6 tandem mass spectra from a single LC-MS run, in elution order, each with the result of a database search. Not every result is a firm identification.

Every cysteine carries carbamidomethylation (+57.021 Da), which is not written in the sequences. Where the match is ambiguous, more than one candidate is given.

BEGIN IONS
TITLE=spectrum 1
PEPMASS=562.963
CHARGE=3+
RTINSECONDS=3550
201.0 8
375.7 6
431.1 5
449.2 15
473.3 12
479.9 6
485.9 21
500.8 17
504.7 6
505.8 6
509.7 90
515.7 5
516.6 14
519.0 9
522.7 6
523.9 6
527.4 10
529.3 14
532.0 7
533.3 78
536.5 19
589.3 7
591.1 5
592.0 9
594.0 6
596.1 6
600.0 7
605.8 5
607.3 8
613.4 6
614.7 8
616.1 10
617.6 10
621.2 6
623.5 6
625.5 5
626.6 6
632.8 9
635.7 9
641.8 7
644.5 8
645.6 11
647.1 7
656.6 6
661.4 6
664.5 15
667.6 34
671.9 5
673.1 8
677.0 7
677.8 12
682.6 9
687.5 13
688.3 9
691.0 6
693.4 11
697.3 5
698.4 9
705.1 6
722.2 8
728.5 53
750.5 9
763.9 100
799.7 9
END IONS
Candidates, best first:
1) DNGKSITLARGDVQAAA [90%]
Formula: C69H119N23O26
Cleavages seen: 5 of 16
Fragment matches: b15(2+) = 763.9 | b15(3+) = 509.7 | b16(3+) = 533.3 | b14(2+) = 728.5 | b13(2+) = 664.5 | b16(2+) = 799.7 | b7-H2O = 698.4 | b12(2+) = 614.7

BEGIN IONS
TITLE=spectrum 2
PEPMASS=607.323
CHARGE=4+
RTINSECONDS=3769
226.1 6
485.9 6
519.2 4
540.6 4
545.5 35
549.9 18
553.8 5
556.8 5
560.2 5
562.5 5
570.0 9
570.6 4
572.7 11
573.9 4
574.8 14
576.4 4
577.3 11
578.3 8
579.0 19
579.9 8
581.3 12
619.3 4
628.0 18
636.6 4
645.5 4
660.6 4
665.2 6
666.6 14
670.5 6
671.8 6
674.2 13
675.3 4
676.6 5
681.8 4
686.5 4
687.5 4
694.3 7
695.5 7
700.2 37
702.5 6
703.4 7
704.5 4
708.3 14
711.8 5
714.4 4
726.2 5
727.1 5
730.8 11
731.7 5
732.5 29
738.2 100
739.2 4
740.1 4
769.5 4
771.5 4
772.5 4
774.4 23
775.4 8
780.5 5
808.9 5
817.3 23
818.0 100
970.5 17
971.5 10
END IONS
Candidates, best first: no reliable match

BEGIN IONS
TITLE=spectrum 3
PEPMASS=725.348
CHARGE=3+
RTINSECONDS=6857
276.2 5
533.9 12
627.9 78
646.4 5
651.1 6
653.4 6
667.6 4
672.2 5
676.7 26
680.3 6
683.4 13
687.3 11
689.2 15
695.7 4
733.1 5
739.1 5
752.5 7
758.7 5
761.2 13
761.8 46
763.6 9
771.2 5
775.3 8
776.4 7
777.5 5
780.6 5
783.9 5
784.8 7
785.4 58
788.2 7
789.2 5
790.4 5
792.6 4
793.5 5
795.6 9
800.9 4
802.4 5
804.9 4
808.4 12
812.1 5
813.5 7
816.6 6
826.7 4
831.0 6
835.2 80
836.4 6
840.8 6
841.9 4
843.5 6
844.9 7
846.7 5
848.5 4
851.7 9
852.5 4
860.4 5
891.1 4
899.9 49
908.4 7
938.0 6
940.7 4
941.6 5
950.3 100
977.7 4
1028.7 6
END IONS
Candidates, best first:
1) DCTEFGLGIDWRRSFITT [90%]
Formula: C96H144N26O30S
Cleavages seen: 8 of 17
Fragment matches: y16(2+) = 950.3 | y14(2+) = 835.2 | y15(2+) = 899.9 | y13(2+) = 761.8 | y11(2+) = 676.7 | y8(2+) = 533.9 | y17(3+) = 687.3 | y12(2+) = 733.1

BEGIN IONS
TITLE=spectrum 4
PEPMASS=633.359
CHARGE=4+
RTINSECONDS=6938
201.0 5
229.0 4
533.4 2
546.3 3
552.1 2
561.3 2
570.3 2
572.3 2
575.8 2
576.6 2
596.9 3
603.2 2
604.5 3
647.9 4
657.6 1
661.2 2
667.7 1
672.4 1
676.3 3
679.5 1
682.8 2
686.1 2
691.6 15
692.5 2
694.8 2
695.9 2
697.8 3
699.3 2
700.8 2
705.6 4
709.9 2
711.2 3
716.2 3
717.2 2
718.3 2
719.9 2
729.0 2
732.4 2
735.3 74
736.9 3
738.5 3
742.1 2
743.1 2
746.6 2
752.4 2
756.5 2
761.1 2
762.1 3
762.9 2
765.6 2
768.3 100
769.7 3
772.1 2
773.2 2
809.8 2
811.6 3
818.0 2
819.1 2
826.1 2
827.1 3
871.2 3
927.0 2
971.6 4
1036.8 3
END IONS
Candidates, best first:
1) DLVMMAESGLGIAFKAKPKVQLLA [95%]
Formula: C115H196N28O31S2
Cleavages seen: 4 of 23
Fragment matches: y7 or y22(3+) = 768.3 | y21(3+) = 735.3 | y20(3+) = 691.6 | a2 = 201.0 | b2 = 229.0 | y20(2+) = 1036.8 | y17(2+) = 871.2

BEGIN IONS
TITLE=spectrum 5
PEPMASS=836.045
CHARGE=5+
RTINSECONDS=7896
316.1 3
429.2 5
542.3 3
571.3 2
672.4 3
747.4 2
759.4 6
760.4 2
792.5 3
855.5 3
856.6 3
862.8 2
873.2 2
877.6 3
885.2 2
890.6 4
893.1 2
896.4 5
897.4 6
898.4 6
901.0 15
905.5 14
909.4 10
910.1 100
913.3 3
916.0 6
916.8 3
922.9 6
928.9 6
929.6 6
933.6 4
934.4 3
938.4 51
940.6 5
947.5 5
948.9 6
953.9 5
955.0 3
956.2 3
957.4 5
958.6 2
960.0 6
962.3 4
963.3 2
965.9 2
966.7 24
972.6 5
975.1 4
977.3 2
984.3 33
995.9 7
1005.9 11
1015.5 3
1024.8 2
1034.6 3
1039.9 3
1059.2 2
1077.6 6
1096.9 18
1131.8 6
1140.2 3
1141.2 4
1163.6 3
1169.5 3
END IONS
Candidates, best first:
1) DEALLPDLNNAREISRHIVFAVLKQAVSEGMSTVDLPK [90%]
Formula: C183H303N51O58S
Cleavages seen: 9 of 37
Fragment matches: b26-NH3(3+) or b26-H2O(3+) = 966.7 | y25(3+) = 909.4 | y7 = 759.4 | y9 = 947.5 | b4 = 429.2 | y11 = 1163.6 | b5 = 542.3 | b3 = 316.1 | y6 = 672.4 | y5 = 571.3 | y7 M+1 = 760.4

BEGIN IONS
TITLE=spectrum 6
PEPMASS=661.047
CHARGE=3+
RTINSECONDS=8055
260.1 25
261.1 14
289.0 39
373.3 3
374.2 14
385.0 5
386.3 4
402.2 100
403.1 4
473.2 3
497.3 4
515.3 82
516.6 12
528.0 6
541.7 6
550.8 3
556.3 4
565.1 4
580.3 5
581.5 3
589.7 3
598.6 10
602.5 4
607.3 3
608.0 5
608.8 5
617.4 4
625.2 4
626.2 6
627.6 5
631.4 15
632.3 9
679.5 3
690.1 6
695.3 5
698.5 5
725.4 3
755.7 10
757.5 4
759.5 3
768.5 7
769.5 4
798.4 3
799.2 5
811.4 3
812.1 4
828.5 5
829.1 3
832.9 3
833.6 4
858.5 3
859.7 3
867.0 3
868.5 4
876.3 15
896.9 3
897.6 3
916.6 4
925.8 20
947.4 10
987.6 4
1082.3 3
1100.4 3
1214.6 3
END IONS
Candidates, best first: no peptide assigned

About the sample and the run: This sample is of Schizosaccharomyces pombe OY26 origin. The sample: strain: oy26; material: whole cell lysate; extract: in-gel digest with AspN. The digest was prepared with Asp-N. The spectra come from LTQ Orbitrap Elite, and fragmentation was by CID. Low-resolution MS/MS; allow 0.5 m/z on fragment masses.